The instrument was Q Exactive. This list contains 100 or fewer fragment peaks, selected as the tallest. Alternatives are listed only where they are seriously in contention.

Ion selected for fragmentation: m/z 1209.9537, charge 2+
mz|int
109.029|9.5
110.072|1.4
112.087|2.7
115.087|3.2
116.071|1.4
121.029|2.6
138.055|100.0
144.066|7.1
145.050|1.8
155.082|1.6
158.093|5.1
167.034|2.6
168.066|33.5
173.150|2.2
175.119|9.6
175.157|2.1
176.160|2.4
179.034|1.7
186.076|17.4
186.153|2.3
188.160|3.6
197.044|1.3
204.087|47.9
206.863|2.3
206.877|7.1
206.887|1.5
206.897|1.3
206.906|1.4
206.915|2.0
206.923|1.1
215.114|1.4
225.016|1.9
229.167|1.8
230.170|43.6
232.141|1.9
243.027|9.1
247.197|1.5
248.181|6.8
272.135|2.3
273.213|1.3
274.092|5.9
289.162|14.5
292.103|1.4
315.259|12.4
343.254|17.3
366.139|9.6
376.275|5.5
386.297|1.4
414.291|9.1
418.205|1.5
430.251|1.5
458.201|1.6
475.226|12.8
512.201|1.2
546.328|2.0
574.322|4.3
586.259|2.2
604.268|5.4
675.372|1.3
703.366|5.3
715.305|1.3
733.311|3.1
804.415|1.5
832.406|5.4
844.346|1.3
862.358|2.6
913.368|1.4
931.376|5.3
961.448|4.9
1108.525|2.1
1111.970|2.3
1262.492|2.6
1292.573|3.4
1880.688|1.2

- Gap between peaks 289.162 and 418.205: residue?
  Gap of 129.043 observed, consistent with residue mass 129.043 for glutamate (E).

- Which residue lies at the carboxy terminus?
  It is arginine (R).

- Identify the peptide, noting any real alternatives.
  (+229.16)-IAC(+57.02)EEEFS(+79.97)DS(+79.97)EEEGEGGR [90%]

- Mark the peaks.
  - Imm-R-NH3, 112.087
- y1-NH3, 158.093
- y1, 175.119
- y2-NH3, 215.114
- intact tag, 230.170
- y2, 232.141
- y3-NH3, 272.135
- y3, 289.162
- a1, 315.259
- b1, 343.254
- a2, 386.297
- b2, 414.291
- y4, 418.205
- y5-NH3, 458.201
- y5, 475.226
- a3, 546.328
- b3, 574.322
- y6-H2O, 586.259
- y6, 604.268
- a4, 675.372
- b4, 703.366
- y7-H2O, 715.305
- y7, 733.311
- a5, 804.415
- b5, 832.406
- y8-H2O, 844.346
- y8, 862.358
- y9-H3PO4, 931.376
- b6, 961.448
- b7, 1108.525
- b9-H3PO4, 1292.573